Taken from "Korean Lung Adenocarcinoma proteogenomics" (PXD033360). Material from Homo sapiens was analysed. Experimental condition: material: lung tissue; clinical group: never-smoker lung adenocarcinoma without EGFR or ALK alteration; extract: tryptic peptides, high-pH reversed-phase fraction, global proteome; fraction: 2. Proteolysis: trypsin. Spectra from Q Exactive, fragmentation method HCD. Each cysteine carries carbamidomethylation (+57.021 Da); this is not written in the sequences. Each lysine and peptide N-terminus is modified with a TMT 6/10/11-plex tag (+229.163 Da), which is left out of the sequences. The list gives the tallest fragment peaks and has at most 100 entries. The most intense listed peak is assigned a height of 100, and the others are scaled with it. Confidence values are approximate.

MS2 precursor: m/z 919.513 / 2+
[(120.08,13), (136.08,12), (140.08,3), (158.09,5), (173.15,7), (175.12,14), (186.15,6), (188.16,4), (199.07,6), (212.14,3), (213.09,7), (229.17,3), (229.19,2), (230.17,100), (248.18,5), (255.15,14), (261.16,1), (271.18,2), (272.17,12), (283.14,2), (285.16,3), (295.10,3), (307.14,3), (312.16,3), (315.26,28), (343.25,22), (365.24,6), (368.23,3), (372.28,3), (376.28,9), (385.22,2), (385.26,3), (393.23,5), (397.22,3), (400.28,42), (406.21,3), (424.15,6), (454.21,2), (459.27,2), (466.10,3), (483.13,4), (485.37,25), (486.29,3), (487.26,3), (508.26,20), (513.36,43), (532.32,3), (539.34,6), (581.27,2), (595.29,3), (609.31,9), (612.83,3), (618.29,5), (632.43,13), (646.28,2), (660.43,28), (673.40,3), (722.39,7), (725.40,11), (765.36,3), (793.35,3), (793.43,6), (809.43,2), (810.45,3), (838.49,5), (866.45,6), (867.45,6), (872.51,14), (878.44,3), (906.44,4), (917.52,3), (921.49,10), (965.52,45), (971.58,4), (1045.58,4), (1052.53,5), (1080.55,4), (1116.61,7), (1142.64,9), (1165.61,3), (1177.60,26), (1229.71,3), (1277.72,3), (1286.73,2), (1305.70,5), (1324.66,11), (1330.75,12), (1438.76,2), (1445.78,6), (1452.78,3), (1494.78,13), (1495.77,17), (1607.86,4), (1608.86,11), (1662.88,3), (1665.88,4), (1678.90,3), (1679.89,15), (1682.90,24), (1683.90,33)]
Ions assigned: 175.12 y1, 459.27 y4, 673.40 y6, 917.52 y8, 1045.58 y9, 1116.61 y10, 1229.71 y11, 1330.75 y12, 1445.78 y13, 393.23 b1, 508.26 b2, 609.31 b3, 722.39 b4, 793.43 b5, 921.49 b6, 1052.53 b7, 1165.61 b8, 158.09 y1-NH3, 271.18 y2-NH3, 385.22 y3-NH3, 365.24 a1, 136.08 imm. Y, 230.17 tag ion
Leading candidate: YDTLAQMLTLGNIR, 90%
PTMs: only the fixed ones; Monoisotopic mass: 1836.9971 Da; Share of listed intensity explained: 27%; Bond coverage: 10 of 13; Source protein: tRNA (adenine(58)-N(1))-methyltransferase non-catalytic subunit TRM6 (TRMT6, Q9UJA5); Observed mass: 1837.011 Da; Order not shown by the fragments: T9-L10, G11-I13